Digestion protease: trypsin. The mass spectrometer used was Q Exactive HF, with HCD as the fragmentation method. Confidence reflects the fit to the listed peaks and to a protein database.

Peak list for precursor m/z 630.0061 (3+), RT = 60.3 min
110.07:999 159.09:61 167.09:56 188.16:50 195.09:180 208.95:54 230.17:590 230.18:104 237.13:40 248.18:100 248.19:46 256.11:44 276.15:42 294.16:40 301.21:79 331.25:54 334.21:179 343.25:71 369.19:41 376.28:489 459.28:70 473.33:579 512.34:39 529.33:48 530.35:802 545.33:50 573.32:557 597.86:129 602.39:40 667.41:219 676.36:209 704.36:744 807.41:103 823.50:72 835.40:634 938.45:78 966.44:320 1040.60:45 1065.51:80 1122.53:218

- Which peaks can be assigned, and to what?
  110.07 is imm. H, 530.35 is y3, 704.36 is b5, 835.40 is b6, 230.17 is intact tag, 473.33 is y2, 573.32 is b4, 376.28 is y1, 966.44 is b7, 667.41 is y4, 1122.53 is b9, 676.36 is a5, 195.09 is int(HG), 334.21 is y4²⁺, 807.41 is a6, 1065.51 is b8, 301.21 is b1, 938.45 is a7, 823.50 is y6, 459.28 is b3, 167.09 is int(HG-CO), 545.33 is a4, 237.13 is int(VH), 294.16 is int(GVH), 512.34 is y3-H2O

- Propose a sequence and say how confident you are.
  - [TMT6plex]-AGTNMMMVGVHGPK[TMT6plex] (confidence 99%)

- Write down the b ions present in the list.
  b1, b3, b4, b5, b6, b7, b8 and b9.

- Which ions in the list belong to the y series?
  y1, y2, y3, y4 and y6.

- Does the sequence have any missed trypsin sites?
  None present.

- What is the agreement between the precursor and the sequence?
  The error is +1.6 ppm relative to the theoretical m/z of 630.0051.